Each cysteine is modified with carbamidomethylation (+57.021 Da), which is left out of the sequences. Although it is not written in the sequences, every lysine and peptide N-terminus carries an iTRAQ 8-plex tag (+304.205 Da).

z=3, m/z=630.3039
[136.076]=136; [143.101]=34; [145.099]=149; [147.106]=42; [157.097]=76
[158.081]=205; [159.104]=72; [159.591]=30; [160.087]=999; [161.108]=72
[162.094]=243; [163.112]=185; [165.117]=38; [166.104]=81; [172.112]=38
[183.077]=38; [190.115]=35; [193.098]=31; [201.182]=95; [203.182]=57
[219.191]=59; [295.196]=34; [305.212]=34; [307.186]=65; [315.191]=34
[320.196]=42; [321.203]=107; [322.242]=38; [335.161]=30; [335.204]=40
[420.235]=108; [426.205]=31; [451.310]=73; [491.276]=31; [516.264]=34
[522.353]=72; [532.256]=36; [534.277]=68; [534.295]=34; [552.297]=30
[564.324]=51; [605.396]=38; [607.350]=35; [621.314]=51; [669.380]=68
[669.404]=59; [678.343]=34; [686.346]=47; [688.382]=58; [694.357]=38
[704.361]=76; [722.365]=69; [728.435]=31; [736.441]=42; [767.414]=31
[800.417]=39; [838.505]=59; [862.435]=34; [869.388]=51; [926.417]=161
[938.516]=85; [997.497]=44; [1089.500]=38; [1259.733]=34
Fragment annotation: immonium Y 136.076; whole tag 305.212; y3++ 335.204; b1 420.235; y1 451.310; b2-H2O 516.264; y2 522.353; b2 534.277; b3 621.314; y3 669.380; b4-H2O 704.361; b4 722.365; y4 800.417; b5 869.388; b6 926.417; b7 1089.500
Peptide call: DNSTM(+15.99)GYMM(+15.99)AK 95%
Modifications: oxidation on M5 and oxidation on M9
Calculated mass: 1887.8990 Da
Error: -4.8 ppm
Bonds covered: 10 of 10
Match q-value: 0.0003
From protein: Heat shock protein HSP 90-beta (Hsp90ab1, P11499)
Location: 613-623

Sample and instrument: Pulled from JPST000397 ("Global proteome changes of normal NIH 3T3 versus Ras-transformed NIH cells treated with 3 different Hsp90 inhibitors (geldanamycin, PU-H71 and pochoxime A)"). Sample source (organism): Mus musculus. Sample details: material: cultured fibroblast cells; time: 24 h treatment; medium: DMEM with 10% fetal bovine serum; mixed in run: normal NIH-3T3 and Ras-transformed NIH-3T3 cells treated with vehicle (DMSO), geldanamycin, PU-H71 or pochoxime A. Proteolytic enzyme: trypsin. Which instrument? TripleTOF 5600.